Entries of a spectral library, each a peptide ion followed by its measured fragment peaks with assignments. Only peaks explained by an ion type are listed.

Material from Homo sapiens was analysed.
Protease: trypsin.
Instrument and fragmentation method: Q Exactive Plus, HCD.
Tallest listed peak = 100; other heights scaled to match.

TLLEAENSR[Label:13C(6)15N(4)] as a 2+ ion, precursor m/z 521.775
185.126 4 y1
187.144 100 a2
197.129 3 b2-H2O
202.082 2 NS internal
215.139 48 b2
243.134 7 LE internal
328.224 3 b3
386.202 7 y3
515.245 8 y4
586.283 39 y5
697.312 6 y6-H2O
715.325 52 y6
828.410 72 y7
ID confidence: confident

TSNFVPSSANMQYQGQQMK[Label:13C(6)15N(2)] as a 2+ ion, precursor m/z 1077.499
189.087 4 b2
202.082 5 SN internal
234.124 11 NF-CO internal
262.119 9 NF internal
275.136 4 a3
285.120 7 b3-H2O
303.130 33 b3
349.152 8 SNF internal
361.189 6 NFV internal
422.204 30 a4
432.190 7 b4-H2O
433.177 5 b4-NH3
450.199 48 b4
521.272 11 a5
531.256 6 b5-H2O
532.244 8 b5-NH3
549.269 10 b5
599.308 14 y5
727.366 10 y6
803.368 12 y14 2+
890.430 15 y7
1001.459 4 y8-NH3
1018.493 9 y8
1149.524 7 y9
1263.568 8 y10
1334.608 5 y11
1508.674 6 y13
1587.721 5 y14-H2O
1588.712 14 y14-NH3
1605.728 100 y14
1704.811 6 y15
ID confidence: confident

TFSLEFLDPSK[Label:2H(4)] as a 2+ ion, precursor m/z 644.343
151.139 5 y1
173.129 11 SL-CO internal
185.092 3 PS internal
201.124 8 SL internal
215.139 3 LE-CO internal
221.129 100 a2
229.118 3 LD internal
235.108 3 FS internal
238.170 6 y2
243.134 2 LE internal
249.124 25 b2
317.213 4 y3-H2O
318.145 11 b3-H2O
330.167 6 SLE internal
335.223 55 y3
336.157 9 b3
431.231 3 b4-H2O
450.250 12 y4
477.236 4 FSLE internal
563.335 7 y5
710.403 15 y6
821.439 4 y7-H2O
839.446 17 y7
952.528 8 y8
1039.561 35 y9
ID confidence: confident

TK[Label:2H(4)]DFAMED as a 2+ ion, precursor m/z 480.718
102.055 74 immonium E
104.053 57 immonium M
116.035 9 y1-H2O
120.081 29 immonium F
134.045 96 y1
234.176 12 b2
245.077 100 y2-H2O
334.140 32 DFA internal
349.202 11 b3
567.309 28 b5
680.340 7 b6-H2O
698.347 16 b6
ID confidence: confident

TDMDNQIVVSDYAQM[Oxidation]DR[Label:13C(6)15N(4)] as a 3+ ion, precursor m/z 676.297
185.128 56 y1
217.082 59 b2
575.251 45 y4
646.283 64 y5
688.227 49 b6-NH3
705.249 100 b6
745.354 60 y6-CH4SO
809.347 63 y6
818.339 53 b7
947.412 87 y8-CH4SO
1011.404 92 y8
1046.485 67 y9-CH4SO
1110.483 64 y9
ID confidence: confident